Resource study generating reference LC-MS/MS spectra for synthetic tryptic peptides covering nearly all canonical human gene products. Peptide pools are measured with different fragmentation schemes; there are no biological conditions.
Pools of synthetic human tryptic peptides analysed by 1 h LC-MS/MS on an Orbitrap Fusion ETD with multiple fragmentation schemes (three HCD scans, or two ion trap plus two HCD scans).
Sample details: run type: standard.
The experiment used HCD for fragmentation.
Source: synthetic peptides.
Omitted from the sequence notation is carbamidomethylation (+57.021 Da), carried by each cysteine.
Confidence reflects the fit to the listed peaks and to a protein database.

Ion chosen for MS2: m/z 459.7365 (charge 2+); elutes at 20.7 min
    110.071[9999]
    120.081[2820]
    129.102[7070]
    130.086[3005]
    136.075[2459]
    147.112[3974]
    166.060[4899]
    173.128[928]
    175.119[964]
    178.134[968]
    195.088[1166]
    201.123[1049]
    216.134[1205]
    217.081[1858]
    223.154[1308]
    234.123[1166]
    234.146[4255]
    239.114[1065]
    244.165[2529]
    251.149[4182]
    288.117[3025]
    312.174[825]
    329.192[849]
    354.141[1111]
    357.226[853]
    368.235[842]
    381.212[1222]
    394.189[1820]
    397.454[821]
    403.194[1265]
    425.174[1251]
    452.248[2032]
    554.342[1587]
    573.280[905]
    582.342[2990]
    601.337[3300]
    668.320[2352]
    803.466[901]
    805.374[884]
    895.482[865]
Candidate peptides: {"IHTDAFSK": "high, 99%"}
Modifications: none
Molecular formula: C41H63N11O13
Theoretical neutral mass: 917.4607 Da
Error: -2.4 ppm
Intensity explained: 64%
Observed mass: 917.458 Da
Stretches of unproven order: T3-D4
Assigned peaks:
ion	m/z
imm. H	110.071
y1-H2O	129.102
y2	234.146
b2	251.149
y1	147.112
int TDA	288.117
y1-NH3	130.086
imm. F	120.081
y6	668.320
y4	452.248
int TD	217.081
y7-H2O(2+)	394.189
a2	223.154
y7(2+)	403.194
int HTDA	425.174
y3	381.212
y2-H2O	216.134
int HTD	354.141
int HT	239.114
y7	805.374